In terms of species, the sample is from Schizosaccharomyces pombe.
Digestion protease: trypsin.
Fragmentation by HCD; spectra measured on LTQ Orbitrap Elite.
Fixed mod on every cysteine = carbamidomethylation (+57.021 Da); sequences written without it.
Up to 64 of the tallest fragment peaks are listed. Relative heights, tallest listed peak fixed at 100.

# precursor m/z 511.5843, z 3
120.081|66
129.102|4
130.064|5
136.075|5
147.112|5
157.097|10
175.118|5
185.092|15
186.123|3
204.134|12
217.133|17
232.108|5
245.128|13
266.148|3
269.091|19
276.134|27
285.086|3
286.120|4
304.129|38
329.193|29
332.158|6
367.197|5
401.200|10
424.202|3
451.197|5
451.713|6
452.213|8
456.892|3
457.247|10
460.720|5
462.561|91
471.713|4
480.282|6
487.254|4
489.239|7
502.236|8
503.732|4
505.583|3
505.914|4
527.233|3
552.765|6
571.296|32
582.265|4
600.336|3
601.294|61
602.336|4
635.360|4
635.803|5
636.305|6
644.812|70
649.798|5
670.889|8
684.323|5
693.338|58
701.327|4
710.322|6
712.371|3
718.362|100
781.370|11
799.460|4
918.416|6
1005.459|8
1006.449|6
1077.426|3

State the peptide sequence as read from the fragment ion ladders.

The neutral mass is 1531.731 Da for the 3+ precursor at m/z 511.5843.

In the y series, reading runs from the C-terminus and begins at water plus a proton (19.018):
y1 147.112: +128.094 = K
y2 204.134: +57.022 = G
y3 367.197: +163.063 = Y
y4 480.282: +113.085 = L/I
y6 710.322: +230.040 = a mass that would fit D + D
y7 781.370: +71.048 = A
y8 918.416: +137.046 = H
y9 1005.459: +87.043 = S
Difference between MH+ and the last y ion: 527.28 = a gap that this step does not resolve

The b series is read from the N-terminus and starts from a proton (1.007):
b2 245.128: +244.121 = possibly F + P, or L/I + M
b3 332.158: +87.030 = S

Across the two ladders, b 332.158 to the complement of y 1005.459: 196.13 = possibly P + V

Partial sequence: [244.121]S[196.13]SHA[230.040]LYGK. L stands for leucine or isoleucine, which have the same mass.

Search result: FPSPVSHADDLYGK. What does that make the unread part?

Gap 244.121 -> FP (244.121)
Gap 196.13 -> PV (196.121)
Gap 230.040 -> DD (230.054)
The peptide's calculated mass is 1531.731 Da.

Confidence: confident, 99%
Fragment ions:
120.081,Imm-F
129.102,y1-H2O
136.075,Imm-Y
147.112,y1
157.097,int(PS-CO)
185.092,int(PS)
186.123,y2-H2O
204.134,y2
217.133,a2
245.128,b2
332.158,b3
367.197,y3
401.200,y11+++
460.720,b9-H2O++
462.561,y13+++
480.282,y4
505.583,parent-H2O+++
505.914,parent-NH3+++
527.233,b10++
552.765,y10++
601.294,y11++
635.803,y12-H2O++
636.305,y12-NH3++
644.812,y12++
684.323,y13-H2O++
693.338,y13++
710.322,y6
781.370,y7
918.416,y8
1005.459,y9